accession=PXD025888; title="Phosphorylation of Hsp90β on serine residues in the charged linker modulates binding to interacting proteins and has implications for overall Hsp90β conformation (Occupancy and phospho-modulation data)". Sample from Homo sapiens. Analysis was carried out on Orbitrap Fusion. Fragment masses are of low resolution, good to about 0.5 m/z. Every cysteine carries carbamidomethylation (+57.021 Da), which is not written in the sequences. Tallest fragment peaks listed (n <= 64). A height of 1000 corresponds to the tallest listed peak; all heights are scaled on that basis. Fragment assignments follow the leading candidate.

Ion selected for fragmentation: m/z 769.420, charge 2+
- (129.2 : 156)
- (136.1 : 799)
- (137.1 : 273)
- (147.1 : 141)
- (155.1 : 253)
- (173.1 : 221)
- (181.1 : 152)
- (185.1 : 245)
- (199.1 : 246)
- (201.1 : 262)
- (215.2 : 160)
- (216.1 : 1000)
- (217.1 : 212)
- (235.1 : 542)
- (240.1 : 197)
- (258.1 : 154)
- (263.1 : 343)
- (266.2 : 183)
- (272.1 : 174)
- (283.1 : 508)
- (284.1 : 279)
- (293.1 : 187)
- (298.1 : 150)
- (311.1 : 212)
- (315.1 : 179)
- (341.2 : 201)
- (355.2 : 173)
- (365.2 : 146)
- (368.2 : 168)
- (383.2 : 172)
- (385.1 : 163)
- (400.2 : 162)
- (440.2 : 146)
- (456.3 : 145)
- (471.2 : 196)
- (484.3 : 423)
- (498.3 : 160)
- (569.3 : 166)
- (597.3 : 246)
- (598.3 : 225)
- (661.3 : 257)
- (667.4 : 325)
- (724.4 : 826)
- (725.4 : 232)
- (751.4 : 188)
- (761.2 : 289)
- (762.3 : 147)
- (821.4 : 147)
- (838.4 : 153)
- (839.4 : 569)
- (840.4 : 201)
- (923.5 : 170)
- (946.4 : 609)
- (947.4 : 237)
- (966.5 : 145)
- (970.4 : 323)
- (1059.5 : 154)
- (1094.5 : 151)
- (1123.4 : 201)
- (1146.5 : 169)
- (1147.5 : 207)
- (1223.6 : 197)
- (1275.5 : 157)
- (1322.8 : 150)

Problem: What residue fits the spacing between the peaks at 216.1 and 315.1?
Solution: The residue matching the gap of 99.0 is valine (V), residue mass 99.1.

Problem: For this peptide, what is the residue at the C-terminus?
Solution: Lysine, K.

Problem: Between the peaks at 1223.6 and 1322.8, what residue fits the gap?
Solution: The match is valine (V): gap 99.2, residue mass 99.1.

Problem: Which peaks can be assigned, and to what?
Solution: 155.1 -> y1, 284.1 -> y2, 383.2 -> y3, 484.3 -> y4, 597.3 -> y5, 838.4 -> y7, 966.5 -> y8, 1094.5 -> y9, 1223.6 -> y10, 1322.8 -> y11, 216.1 -> b2, 315.1 -> b3, 365.2 -> y3-H2O, 821.4 -> y7-NH3, 199.1 -> b2-NH3, 298.1 -> b3-NH3, 923.5 -> b8-H2O

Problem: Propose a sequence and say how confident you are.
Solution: SQVEQQQLITVEK[Label:13C(6)15N(2)]
Posterior probability: 0.99
Could also be: none found